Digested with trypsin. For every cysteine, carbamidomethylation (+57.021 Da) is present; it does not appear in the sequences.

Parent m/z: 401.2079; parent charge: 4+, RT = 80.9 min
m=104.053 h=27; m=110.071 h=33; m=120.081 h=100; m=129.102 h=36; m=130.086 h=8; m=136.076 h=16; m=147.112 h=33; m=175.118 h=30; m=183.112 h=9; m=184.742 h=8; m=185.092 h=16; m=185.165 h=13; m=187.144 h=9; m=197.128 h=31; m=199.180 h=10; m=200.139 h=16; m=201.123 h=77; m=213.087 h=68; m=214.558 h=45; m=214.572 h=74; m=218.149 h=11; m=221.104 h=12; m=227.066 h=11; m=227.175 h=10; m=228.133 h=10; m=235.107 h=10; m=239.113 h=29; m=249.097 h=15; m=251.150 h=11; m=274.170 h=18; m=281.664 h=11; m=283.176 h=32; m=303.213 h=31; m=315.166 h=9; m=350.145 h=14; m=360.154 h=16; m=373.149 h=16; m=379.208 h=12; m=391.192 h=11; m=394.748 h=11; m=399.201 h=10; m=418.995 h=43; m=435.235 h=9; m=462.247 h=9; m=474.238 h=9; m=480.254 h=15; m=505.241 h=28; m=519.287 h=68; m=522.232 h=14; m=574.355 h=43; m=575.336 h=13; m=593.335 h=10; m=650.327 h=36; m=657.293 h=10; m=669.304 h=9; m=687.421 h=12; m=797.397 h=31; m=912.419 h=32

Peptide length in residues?
Number of residues: 13.

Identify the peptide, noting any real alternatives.
- LQHTLPDFMTDRK | 0.99

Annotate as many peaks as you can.
147.112 y1 +K, 303.213 y2 +R, 519.287 y4 +TD, 650.327 y5 +M, 797.397 y6 +F, 399.201 y6++, 912.419 y7 +D, 505.241 y8++ +P, 379.208 b3 +LQH, 480.254 b4 +T, 593.335 b5 +L, 129.102 y1-H2O, 130.086 y1-NH3, 462.247 b4-H2O, 360.154 int PDF, 104.053 imm M, 110.071 imm H, 120.081 imm F

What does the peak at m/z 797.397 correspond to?
The ion y6 accounts for m/z 797.397: the last 6 residues (FMTDRK), charge 1+.

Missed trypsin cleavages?
1 missed, following R12.